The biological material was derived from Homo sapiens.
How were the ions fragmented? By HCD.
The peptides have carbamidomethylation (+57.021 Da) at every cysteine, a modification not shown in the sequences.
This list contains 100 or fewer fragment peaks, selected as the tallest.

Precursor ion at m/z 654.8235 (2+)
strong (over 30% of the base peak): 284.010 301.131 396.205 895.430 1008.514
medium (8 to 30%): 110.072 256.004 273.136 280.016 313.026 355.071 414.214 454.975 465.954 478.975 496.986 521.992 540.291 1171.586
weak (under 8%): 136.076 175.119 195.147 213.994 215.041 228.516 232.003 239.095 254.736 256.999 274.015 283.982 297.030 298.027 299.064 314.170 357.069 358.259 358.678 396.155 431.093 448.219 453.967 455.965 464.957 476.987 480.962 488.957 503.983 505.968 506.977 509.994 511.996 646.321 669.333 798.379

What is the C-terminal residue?
It is arginine (R).

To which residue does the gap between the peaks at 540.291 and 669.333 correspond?
That is a gap of 129.042, so it matches glutamate (E) (residue mass 129.043).

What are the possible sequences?
HYLPEEPGPGGR
Probability correct: 99%
Alternatives: none

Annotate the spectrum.
175.12 y1
540.29 y6
669.33 y7
798.38 y8
895.43 y9
448.22 y9++
1008.51 y10
1171.59 y11
301.13 b2
414.21 b3
396.21 b3-H2O
273.14 a2
110.07 imm(H)
136.08 imm(Y)

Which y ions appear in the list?
y1, y6, y7, y8, y9, y10 and y11.

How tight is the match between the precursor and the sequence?
Calculation gives m/z 654.8202, hence an error of +5.0 ppm.

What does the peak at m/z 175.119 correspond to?
m/z 175.119 is identified as y1, representing the last residue (R), charge 1+.

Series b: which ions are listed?
b2 and b3.